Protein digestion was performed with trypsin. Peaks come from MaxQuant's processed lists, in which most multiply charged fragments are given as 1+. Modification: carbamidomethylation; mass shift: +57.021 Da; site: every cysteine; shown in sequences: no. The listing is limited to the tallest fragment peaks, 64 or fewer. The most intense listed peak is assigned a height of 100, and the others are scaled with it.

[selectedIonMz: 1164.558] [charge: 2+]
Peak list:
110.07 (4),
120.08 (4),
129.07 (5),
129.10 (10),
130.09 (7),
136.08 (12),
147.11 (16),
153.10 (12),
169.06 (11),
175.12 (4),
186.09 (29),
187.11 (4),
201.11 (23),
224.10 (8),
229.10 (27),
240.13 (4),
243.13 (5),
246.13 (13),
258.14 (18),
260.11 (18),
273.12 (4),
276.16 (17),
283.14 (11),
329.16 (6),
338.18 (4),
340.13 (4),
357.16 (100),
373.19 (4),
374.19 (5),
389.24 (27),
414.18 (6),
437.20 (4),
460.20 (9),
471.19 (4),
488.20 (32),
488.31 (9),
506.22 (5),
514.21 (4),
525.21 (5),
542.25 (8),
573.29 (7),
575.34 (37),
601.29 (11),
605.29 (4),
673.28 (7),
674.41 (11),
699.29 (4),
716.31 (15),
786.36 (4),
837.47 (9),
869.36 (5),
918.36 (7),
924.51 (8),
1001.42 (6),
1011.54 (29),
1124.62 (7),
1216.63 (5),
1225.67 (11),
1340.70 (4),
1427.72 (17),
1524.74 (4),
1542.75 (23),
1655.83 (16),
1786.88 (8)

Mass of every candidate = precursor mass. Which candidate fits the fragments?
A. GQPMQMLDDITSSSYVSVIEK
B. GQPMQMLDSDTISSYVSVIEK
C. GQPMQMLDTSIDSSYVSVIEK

Candidate B. Matched b and y ions per candidate: 19 for A, 22 for B and 19 for C.

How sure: 0.99
Peak annotations: y1-18 (129.10), y1-17 (130.09), imm Y (136.08), y1 (147.11), b2-17 (169.06), b2 (186.09), int. VS (187.11), int. PM-28 (201.11), int. PM (229.10), int. IE (243.13), y2-18 (258.14), int. MQ (260.11), y2 (276.16), b3 (283.14), int. QPM (357.16), int. QML (373.19), y3 (389.24), b4 (414.18), int. SSYV (437.20), int. PMQM (488.20), y4 (488.31), b5-17 (525.21), b5 (542.25), y5 (575.34), b6 (673.28), y6 (674.41), int. PMQMLD (716.31), b7 (786.36), y7 (837.47), y8 (924.51), y9 (1011.54), y10 (1124.62), y11 (1225.67), y12 (1340.70), y13 (1427.72), y14-18 (1524.74), y14 (1542.75), y15 (1655.83), y16 (1786.88)